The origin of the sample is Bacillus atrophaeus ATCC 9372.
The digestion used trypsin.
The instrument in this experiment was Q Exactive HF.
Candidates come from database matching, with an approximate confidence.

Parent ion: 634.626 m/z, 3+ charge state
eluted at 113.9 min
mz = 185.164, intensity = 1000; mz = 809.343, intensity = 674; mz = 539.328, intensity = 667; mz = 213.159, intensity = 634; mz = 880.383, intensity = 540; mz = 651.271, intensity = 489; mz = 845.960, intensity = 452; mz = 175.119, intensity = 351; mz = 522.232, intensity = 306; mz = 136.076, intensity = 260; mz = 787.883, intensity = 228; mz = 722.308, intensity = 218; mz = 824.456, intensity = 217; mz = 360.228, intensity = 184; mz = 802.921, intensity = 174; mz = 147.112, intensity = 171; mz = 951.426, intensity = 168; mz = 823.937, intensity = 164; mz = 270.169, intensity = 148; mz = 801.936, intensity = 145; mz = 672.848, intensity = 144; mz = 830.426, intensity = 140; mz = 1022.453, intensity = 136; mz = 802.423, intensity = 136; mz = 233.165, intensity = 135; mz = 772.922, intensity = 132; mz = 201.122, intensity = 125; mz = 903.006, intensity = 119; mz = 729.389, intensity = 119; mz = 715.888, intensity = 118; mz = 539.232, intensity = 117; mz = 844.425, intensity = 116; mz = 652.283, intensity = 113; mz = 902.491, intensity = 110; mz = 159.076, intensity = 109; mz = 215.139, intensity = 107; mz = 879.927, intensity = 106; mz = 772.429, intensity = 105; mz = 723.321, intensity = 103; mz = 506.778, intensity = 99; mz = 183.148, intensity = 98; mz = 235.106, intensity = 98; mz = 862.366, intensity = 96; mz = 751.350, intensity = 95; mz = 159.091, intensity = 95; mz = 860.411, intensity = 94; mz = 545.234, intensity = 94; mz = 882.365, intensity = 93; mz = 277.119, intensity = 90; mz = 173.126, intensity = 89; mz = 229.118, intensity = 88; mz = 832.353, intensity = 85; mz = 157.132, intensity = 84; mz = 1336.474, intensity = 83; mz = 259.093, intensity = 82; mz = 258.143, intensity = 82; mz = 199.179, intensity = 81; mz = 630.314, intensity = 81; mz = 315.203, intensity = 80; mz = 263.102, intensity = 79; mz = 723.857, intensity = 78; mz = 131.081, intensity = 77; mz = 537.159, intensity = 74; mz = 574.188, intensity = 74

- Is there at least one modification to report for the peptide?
  The answer is no.

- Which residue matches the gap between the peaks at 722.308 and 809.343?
  The two peaks differ by 87.035; this matches serine (S), residue mass 87.032.

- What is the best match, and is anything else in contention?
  {"VLFDFEEAAASAESMER": "secure"}

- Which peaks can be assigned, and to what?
  131.081 -> internal AS-CO | 159.076 -> internal AS | 175.119 -> y1 | 185.164 -> a2 | 213.159 -> b2 | 235.106 -> internal FD-CO | 259.093 -> internal EE | 263.102 -> internal FD | 277.119 -> internal FE | 360.228 -> b3 | 522.232 -> y4 | 651.271 -> y5 | 722.308 -> y6 | 809.343 -> y7 | 862.366 -> y8-H2O | 880.383 -> y8 | 951.426 -> y9 | 1022.453 -> y10

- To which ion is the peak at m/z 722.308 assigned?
  mz=722.308; ion=y6; description=the last 6 residues (AESMER), charge 1+

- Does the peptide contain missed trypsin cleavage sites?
  Zero.

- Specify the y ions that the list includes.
  y1, y4, y5, y6, y7, y8, y9 and y10.

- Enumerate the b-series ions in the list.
  b2 and b3.